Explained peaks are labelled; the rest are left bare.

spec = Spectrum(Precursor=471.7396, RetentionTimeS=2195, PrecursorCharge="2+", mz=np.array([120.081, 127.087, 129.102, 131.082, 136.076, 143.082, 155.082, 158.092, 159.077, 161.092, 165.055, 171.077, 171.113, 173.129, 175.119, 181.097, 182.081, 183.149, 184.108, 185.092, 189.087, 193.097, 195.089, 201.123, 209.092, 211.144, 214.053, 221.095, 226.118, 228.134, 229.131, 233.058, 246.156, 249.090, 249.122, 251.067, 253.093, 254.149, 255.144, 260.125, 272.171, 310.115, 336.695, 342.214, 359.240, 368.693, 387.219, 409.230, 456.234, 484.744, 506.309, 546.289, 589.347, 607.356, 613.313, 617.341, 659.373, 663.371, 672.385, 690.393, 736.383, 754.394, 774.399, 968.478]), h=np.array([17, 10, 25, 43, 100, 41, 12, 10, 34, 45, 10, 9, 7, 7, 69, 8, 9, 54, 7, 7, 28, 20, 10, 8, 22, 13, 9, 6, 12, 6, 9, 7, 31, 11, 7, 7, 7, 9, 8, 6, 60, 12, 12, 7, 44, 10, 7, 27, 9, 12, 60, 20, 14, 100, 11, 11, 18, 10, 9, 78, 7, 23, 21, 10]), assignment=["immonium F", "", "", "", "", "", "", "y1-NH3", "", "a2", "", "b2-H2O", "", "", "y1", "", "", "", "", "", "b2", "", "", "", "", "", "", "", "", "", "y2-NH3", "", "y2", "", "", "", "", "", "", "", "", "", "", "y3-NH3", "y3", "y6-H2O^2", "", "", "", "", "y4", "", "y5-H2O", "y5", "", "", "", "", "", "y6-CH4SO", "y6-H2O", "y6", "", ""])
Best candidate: STM(ox)TFLAR
P(correct): 0.99
Modifications: oxidation on M3; Chemical formula: C40H67N11O13S; Explained intensity: 42%; Backbone bonds with an ion: 6 of 7; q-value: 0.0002; Protein match: RNA-splicing ligase RtcB homolog (PTSG_06172, F2UC58); Measured neutral mass: 941.465 Da; Residues whose order the peaks leave open: S1-T2

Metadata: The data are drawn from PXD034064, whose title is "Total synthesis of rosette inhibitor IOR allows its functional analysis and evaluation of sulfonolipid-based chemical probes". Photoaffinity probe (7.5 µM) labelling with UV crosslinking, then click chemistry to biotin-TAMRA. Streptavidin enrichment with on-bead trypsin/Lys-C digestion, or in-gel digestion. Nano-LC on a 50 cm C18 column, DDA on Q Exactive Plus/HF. Peptides were produced with trypsin as the protease.